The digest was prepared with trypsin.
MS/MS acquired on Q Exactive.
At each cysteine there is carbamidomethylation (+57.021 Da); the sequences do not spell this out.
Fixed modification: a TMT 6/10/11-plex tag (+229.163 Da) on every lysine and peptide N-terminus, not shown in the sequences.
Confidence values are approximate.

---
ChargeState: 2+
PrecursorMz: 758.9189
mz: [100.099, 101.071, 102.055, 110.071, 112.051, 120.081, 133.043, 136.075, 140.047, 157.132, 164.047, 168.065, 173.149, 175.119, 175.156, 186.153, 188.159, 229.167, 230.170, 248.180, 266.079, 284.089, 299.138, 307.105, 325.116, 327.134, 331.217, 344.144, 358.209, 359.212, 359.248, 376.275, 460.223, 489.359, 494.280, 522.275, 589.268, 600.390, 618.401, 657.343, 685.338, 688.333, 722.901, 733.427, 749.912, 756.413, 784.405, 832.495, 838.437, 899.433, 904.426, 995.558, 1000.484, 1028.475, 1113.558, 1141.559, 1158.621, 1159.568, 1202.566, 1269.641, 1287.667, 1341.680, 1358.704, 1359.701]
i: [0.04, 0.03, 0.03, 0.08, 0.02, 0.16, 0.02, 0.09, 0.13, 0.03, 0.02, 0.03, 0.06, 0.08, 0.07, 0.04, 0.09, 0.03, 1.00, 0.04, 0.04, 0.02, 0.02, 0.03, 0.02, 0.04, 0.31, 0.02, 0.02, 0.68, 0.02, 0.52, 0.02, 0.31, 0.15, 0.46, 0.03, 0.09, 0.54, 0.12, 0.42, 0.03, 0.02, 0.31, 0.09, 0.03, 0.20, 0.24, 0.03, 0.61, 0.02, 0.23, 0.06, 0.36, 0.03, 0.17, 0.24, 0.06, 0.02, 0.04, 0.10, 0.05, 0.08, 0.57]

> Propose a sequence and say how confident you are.
- EYYVDELK: 0.99

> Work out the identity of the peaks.
230.170 cleaved tag
359.212 b1
899.433 b5
618.401 y3
376.275 y1
522.275 b2
685.338 b3
1028.475 b6
331.217 a1
489.359 y2
733.427 y4
1158.621 y7
832.495 y5
995.558 y6
784.405 b4
1141.559 b7
494.280 a2
657.343 a3
749.912 precursor-H2O++
600.390 y3-H2O
136.075 imm Y
1000.484 a6
327.134 int YY
756.413 a4
1113.558 a7
102.055 imm E
299.138 int YY-CO
359.248 y1-NH3
358.209 y4-H2O++
344.144 int VDE

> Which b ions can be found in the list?
b1, b2, b3, b4, b5, b6 and b7.